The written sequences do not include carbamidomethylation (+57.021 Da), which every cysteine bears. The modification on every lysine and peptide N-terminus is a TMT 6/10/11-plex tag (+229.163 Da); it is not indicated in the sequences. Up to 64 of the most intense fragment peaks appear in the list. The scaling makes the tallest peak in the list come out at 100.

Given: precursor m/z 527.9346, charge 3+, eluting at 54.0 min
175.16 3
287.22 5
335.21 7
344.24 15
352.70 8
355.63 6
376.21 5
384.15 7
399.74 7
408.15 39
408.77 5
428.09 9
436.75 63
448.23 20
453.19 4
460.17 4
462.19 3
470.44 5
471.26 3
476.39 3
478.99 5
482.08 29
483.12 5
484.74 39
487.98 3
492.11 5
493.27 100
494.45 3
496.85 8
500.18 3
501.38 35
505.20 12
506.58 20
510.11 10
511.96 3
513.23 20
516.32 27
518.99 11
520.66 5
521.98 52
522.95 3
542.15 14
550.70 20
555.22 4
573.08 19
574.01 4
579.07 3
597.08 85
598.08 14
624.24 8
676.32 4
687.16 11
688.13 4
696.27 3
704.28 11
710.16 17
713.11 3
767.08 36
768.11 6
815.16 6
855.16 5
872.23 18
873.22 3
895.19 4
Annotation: 493.27 = b_7++, 597.08 = y_4, 436.75 = b_6++, 521.98 = parent-H2O+++, 408.15 = b_5++, 767.08 = y_6, 482.08 = y_3, 550.70 = b_8++, 448.23 = y_7++, 573.08 = b_3, 872.23 = b_6, 710.16 = y_5, 344.24 = b_4++, 598.08 = y_4 13C, 505.20 = y_8++, 687.16 = b_4, 704.28 = b_10++, 624.24 = b_9++, 384.15 = y_6++, 355.63 = y_5++, 815.16 = b_5, 768.11 = y_6 13C, 483.12 = y_3 13C, 460.17 = b_2, 574.01 = b_3 13C, 895.19 = y_7, 555.22 = b_3-H2O, 688.13 = b_4 13C, 873.22 = b_6 13C, 579.07 = y_4-H2O
Proposed sequence: ETLNQGLDFCR
Probability correct: 0.99
Modifications: only the fixed ones
Molecular formula: C64[13C]4H109N18[15N]O22S
Monoisotopic mass: 1580.7820 Da
Mass error: -0.0 ppm
Matched intensity: 68%
Backbone bonds with an ion: 9 of 10
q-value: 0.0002
Protein match: Lanosterol synthase (Lss, Q8BLN5)
Position in protein: 559-569
Stretches of unproven order: E1-T2

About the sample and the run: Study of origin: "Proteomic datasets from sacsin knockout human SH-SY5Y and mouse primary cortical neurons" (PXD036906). Taxonomy: Mus musculus. Digestion: trypsin. Note that fragmentation was by CID. MS2 resolution: low (0.5 m/z tolerance).